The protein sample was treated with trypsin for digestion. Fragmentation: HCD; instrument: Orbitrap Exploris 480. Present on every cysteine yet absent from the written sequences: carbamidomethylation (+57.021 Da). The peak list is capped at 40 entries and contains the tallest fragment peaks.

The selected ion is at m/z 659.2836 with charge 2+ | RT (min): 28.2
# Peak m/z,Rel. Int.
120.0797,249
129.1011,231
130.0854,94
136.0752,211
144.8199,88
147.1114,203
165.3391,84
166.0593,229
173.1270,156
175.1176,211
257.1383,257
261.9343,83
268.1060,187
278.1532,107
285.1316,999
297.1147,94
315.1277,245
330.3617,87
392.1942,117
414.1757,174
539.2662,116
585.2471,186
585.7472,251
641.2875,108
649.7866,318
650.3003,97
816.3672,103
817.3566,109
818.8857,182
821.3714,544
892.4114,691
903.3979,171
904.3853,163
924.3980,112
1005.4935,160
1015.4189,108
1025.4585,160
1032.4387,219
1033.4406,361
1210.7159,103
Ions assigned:
* 147.11 = y1
* 278.15 = y2
* 392.19 = y3
* 539.27 = y4
* 817.36 = y6
* 904.39 = y7
* 1033.44 = y8
* 585.75 = y9++
* 285.13 = b2
* 414.18 = b3
* 129.10 = y1-H2O
* 130.09 = y1-NH3
* 1015.42 = y8-H2O
* 257.14 = a2
* 120.08 = immonium F
* 136.08 = immonium Y
Hits:
#1 FHESYN(+0.98)FNMK	high
Elemental formula: C60H80N14O18S; Calculated monoisotopic mass: 1316.5496 Da; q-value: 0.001; Measured neutral mass: 1316.553 Da; Residues the ladder does not order: Y5-N6